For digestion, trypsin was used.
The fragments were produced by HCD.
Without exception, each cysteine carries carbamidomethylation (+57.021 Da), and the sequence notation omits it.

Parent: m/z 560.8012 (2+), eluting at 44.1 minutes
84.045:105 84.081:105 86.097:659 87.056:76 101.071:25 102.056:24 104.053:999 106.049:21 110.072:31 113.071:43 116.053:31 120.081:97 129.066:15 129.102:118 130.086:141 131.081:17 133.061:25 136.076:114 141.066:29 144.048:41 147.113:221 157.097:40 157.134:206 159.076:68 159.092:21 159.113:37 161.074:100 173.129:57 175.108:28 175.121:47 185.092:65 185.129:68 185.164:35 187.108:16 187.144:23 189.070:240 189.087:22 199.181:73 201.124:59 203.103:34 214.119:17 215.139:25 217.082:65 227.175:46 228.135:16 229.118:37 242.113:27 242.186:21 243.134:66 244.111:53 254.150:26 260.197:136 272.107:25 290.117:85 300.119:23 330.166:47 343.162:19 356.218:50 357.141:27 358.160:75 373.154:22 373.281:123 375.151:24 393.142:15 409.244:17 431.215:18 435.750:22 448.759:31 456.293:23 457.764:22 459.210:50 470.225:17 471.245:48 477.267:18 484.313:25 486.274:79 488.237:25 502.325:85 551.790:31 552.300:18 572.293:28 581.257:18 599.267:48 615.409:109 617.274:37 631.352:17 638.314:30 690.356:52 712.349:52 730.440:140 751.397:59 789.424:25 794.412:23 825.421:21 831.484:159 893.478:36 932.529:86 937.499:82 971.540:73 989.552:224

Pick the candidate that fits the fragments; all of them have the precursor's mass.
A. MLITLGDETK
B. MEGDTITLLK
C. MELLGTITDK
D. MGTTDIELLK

Result: D, MGTTDIELLK.

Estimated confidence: very strong
Fragment annotation:
- 84.045: E-H2O immonium
- 84.081: K-NH3 immonium
- 86.097: L/I immonium
- 102.056: E immonium
- 104.053: M immonium
- 129.102: y(1)-H2O
- 130.086: y(1)-NH3
- 131.081: internal GT-CO
- 141.066: internal GT-H2O
- 147.113: y(1)
- 159.076: internal GT
- 161.074: a(2)
- 175.108: internal TT-CO
- 185.092: internal TT-H2O
- 189.070: b(2)
- 189.087: internal TD-CO
- 199.181: internal LL-CO
- 201.124: internal DI-CO
- 203.103: internal TT
- 215.139: internal IE-CO
- 217.082: internal TD
- 227.175: internal LL
- 229.118: internal DI
- 242.186: y(2)-H2O
- 243.134: internal IE
- 260.197: y(2)
- 272.107: b(3)-H2O
- 290.117: b(3)
- 330.166: internal TDI
- 356.218: internal IEL
- 358.160: internal DIE
- 373.154: b(4)-H2O
- 373.281: y(3)
- 375.151: internal GTTD
- 431.215: internal TTDI
- 457.764: y(8)-H2O++
- 459.210: internal TDIE
- 471.245: internal DIEL
- 484.313: y(4)-H2O
- 486.274: y(9)-H2O++
- 502.325: y(4)
- 551.790: p-H2O++
- 615.409: y(5)
- 730.440: y(6)
- 831.484: y(7)
- 932.529: y(8)
- 971.540: y(9)-H2O
- 989.552: y(9)
Further peaks fit a co-eluting peptide: AISVLNDYVK (2+), giving b(2) 185.129, y(3) 409.244, y(5) 638.314, y(6) 751.397, y(8) 937.499